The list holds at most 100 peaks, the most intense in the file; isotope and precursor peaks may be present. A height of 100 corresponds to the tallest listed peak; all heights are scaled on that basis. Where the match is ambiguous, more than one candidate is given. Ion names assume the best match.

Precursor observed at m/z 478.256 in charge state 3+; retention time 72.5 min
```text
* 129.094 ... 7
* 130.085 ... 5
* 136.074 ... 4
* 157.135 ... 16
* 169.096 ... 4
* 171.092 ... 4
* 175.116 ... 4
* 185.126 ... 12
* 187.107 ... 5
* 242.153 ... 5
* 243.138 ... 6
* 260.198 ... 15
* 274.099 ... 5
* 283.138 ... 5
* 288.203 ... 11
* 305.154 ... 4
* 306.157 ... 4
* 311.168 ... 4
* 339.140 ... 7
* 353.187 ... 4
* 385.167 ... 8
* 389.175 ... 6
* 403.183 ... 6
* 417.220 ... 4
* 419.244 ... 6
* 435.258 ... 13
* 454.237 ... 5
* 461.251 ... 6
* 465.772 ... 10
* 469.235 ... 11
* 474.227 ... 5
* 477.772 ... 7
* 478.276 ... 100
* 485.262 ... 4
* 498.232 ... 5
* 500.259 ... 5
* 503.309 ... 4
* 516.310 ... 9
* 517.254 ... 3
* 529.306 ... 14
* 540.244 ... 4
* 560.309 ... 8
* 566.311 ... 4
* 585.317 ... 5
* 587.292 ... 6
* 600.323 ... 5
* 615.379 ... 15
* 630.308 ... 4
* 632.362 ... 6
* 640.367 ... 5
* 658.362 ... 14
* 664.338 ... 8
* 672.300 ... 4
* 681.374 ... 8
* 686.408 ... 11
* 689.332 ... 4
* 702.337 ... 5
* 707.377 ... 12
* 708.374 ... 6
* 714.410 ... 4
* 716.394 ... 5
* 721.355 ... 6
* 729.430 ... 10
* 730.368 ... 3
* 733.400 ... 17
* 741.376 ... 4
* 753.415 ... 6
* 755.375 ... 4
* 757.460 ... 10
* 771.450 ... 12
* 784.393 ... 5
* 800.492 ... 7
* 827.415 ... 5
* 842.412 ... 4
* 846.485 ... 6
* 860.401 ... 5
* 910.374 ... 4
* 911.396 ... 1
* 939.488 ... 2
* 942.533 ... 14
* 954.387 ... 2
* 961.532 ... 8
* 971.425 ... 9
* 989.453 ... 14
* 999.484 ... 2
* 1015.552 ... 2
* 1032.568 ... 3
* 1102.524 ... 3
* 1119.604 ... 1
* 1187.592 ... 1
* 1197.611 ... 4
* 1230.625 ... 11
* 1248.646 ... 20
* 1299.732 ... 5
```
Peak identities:
ion	m/z
y_2 +LK	260.198
y_4 +KD	503.309
y_5 +E	632.362
y_6 +T	733.400
y_7 +L	846.485
y_8 +D	961.532
y_9 +A	1032.568
y_10 +S	1119.604
y_10++	560.309
y_11 +E	1248.646
y_12++ +L	681.374
b_2 +AL	185.126
b_11++	587.292
y_1-NH3	130.085
y_6-NH3	716.394
y_9-NH3	1015.552
y_11-H2O	1230.625
b_5-H2O	454.237
a_2	157.135
internal-TEKD	474.227
Call: ALESADLTEKDLK
Confidence: 99%
Lower-ranked matches: nothing close
Mods: none | Formula: C61H105N15O24 | Explained intensity: 23% | Cleavages seen: 10 of 12 | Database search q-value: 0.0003 | Neutral mass: 1431.746 Da

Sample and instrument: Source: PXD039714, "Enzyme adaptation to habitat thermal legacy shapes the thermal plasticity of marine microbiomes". Sample details: organism: marine sediment microbial community; material: marine sediment proteome. Proteolysis was carried out with trypsin. MS used: TripleTOF 5600.